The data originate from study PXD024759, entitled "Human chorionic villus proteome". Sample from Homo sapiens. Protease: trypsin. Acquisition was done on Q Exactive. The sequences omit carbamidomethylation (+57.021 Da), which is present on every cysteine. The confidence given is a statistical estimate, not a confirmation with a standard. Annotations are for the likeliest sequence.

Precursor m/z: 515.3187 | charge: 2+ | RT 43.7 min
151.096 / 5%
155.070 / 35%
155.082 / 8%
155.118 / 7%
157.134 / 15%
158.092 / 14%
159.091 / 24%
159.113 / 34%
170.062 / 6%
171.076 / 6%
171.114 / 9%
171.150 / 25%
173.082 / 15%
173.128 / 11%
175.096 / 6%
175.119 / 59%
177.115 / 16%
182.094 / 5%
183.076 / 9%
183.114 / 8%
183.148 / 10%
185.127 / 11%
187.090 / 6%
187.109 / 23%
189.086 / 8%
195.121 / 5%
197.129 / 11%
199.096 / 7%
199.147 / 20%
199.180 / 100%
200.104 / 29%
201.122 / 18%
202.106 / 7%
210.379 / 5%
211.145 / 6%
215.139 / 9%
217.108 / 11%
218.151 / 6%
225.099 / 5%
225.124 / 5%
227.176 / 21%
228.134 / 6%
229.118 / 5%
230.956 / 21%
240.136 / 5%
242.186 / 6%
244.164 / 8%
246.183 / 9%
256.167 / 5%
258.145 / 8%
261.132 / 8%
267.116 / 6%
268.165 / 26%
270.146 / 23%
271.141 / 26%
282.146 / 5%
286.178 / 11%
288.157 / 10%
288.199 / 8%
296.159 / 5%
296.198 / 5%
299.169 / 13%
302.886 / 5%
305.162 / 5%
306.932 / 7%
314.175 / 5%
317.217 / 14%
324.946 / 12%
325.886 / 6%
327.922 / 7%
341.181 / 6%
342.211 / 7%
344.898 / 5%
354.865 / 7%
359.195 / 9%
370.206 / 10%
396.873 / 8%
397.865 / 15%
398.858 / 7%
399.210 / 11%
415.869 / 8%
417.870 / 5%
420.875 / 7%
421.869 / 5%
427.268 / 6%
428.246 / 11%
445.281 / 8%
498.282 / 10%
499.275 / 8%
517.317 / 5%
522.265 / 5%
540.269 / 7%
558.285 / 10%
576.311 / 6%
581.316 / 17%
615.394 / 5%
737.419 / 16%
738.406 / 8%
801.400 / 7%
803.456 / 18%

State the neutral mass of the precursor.
1028.623 Da, obtained as 2 × (m/z − 1.00728).

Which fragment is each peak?
ion	m/z
y2+ +VK	246.183
y3+ +A	317.217
y4+ +Q	445.281
y6+ +VA	615.394
y8+ +ST	803.456
b2+ +LL	227.176
y4-H2O+	427.268
y4-NH3+	428.246
b3-H2O+	296.198
a2+	199.180

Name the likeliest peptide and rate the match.
LLSTVAQAVK [firm]

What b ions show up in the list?
b2.

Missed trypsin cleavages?
None.

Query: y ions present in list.
y2, y3, y4, y6 and y8.